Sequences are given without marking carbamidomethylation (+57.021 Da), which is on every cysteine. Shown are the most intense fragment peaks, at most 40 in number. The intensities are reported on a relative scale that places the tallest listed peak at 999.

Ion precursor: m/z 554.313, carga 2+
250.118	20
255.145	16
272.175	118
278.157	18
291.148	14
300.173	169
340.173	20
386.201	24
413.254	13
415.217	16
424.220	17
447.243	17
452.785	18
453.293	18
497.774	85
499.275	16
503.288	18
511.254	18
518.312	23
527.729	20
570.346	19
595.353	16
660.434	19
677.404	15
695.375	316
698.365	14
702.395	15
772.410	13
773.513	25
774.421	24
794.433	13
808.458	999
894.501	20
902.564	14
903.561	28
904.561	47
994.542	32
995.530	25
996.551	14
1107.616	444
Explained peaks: y6 808.458, y5 695.375, b2 300.173, a2 272.175, y7++ 497.774, y7 994.542, y3 424.220, b3 413.254
Plausible peptides:
1) LWLGK[hydroxyisobutyryl]NYK (0.85)
PTMs: hydroxyisobutyrylation on K5
Calculated mass: 1106.6124 Da
Bonds covered: 4 of 7
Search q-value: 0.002
Source protein: SWI/SNF complex subunit SMARCC2 (Smarcc2, Q6PDG5)
Location: 29-36
Order not fixed by the main ion series: G4-K5, N6-K8

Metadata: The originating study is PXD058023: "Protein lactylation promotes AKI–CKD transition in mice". The sample was sourced from Mus musculus. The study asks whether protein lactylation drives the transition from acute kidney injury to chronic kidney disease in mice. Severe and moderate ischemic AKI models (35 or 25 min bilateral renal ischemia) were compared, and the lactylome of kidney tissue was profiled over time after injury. Experimental condition: material: kidney. Proteolytic enzyme: trypsin. Source instrument: timsTOF Pro. Note that fragments of known charge are reported as if singly charged.